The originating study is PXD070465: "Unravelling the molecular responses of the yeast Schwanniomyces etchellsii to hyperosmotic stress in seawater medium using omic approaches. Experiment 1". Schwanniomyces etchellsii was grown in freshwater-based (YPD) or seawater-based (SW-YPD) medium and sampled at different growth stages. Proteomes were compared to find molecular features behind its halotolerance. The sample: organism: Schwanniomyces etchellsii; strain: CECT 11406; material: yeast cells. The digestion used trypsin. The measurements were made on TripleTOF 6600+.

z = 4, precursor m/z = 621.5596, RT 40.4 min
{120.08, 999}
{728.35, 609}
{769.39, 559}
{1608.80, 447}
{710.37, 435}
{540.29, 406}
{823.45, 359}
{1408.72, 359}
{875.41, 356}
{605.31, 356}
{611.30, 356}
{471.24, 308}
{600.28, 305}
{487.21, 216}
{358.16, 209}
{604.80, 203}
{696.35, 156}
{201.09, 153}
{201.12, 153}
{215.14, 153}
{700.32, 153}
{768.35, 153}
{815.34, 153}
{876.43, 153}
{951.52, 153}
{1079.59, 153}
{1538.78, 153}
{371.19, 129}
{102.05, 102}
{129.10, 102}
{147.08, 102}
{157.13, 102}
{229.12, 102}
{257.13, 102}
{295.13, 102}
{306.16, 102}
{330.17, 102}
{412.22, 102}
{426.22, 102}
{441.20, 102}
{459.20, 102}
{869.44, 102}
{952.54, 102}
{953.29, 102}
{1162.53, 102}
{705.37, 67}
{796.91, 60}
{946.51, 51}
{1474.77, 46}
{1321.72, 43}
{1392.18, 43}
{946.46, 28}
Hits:
* LDELEQFAESLEQQIVANHNR (99%)
Modified residues: none | Elemental formula: C106H167N31O38 | Calculated monoisotopic mass: 2482.2088 Da | Explained intensity: 73% | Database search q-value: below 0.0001 | Residues the ladder does not order: L1-D2, A17-N18, H19-R21
Peak annotations: 102.05 [imm. E], 120.08 [imm. F], 201.09 [int AE], 201.12 [a(2)], 229.12 [b(2)], 257.13 [int QQ], 330.17 [a(3)], 358.16 [b(3)], 412.22 [y(7)++], 426.22 [y(3)], 471.24 [b(4)], 540.29 [y(9)++], 600.28 [b(5)], 604.80 [y(10)++], 611.30 [y(5)], 696.35 [y(12)-NH3++], 710.37 [y(6)], 728.35 [b(6)], 769.39 [y(13)++], 823.45 [y(7)], 869.44 [y(15)-H2O++], 875.41 [b(7)], 946.46 [b(8)], 951.52 [y(8)], 1079.59 [y(9)], 1162.53 [b(10)], 1321.72 [y(11)], 1408.72 [y(12)], 1608.80 [y(14)]